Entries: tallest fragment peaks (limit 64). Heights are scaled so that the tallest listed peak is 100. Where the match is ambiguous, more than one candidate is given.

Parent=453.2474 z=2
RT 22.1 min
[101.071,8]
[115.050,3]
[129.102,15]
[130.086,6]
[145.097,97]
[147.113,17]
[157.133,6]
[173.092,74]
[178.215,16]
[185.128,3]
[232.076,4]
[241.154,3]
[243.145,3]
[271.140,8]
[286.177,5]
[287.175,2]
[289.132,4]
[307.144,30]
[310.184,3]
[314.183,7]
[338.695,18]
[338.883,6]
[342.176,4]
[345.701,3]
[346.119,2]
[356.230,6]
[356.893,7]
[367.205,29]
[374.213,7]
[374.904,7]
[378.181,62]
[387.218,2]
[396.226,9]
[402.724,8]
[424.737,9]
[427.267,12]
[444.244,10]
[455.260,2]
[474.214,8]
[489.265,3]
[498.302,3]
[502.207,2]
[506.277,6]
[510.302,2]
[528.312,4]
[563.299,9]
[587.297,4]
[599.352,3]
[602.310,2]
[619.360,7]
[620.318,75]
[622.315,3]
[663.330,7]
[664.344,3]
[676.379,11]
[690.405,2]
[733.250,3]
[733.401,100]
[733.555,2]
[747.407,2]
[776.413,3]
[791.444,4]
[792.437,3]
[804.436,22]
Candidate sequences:
  TALK[GG]AC[Carbamidomethyl]K (99%)
Bonds covered: 6 of 6
Residues whose order the peaks leave open: none
What each peak is: {"129.10": "y1-H2O", "130.09": "y1-NH3", "145.10": "a2", "147.11": "y1", "157.13": "int. AL-CO", "173.09": "b2", "185.13": "int. AL", "232.08": "int. AC[Carbamidomethyl]", "286.18": "b3", "289.13": "y2-H2O", "307.14": "y2", "314.18": "int. K[GG]A", "356.23": "int. LK[GG]", "367.21": "y5^2+", "378.18": "y3", "402.72": "y6^2+", "427.27": "int. ALK[GG]", "444.24": "precursor-H2O^2+", "474.21": "int. K[GG]AC[Carbamidomethyl]", "498.30": "int. ALK[GG]A", "510.30": "b4-H2O", "528.31": "b4", "587.30": "int. LK[GG]AC[Carbamidomethyl]", "599.35": "b5", "602.31": "y4-H2O", "620.32": "y4", "733.40": "y5", "804.44": "y6"}

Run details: Organism of origin: Homo sapiens. Experimental condition: strain: HEK293T; material: cells; genotype: mysterin wild type overexpression; extract: K-ε-GG ubiquitin remnant peptide enrichment. The protease used was trypsin. Spectra from Orbitrap Fusion Lumos, fragmentation method HCD.